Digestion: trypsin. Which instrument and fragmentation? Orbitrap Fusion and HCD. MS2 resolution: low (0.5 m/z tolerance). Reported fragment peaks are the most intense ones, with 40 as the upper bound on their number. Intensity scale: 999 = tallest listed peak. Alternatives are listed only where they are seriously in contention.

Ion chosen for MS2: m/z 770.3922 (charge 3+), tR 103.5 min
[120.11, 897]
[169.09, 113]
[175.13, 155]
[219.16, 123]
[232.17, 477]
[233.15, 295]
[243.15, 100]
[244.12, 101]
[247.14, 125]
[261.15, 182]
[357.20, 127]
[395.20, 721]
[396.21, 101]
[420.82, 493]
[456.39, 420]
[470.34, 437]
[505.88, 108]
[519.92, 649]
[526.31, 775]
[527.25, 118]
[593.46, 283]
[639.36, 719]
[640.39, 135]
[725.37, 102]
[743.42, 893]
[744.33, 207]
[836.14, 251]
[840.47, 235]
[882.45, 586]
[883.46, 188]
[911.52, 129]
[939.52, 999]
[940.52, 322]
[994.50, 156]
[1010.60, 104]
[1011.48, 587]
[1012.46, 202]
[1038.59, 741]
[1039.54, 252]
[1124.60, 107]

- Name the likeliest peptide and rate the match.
    AAIRSEDPVVFLENELMYGR	0.99

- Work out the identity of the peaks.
  120.11: imm. F; 175.13: y1; 232.17: y2; 395.20: y3; 396.21: y3 iso1; 420.82: b8 2+; 470.34: b9 2+; 519.92: b10 2+; 526.31: y4; 527.25: y4 iso1; 593.46: b11 2+; 639.36: y5; 640.39: y5 iso1; 725.37: b7-H2O; 743.42: b7; 744.33: b7 iso1; 836.14: b15 2+; 840.47: b8; 882.45: y7; 883.46: y7 iso1; 911.52: a9; 939.52: b9; 940.52: b9 iso1; 994.50: y8-NH3; 1011.48: y8; 1012.46: y8 iso1; 1038.59: b10; 1124.60: y9

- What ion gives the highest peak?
  What appears at m/z 939.52 is b9, namely the first 9 residues (AAIRSEDPV), charge 1+.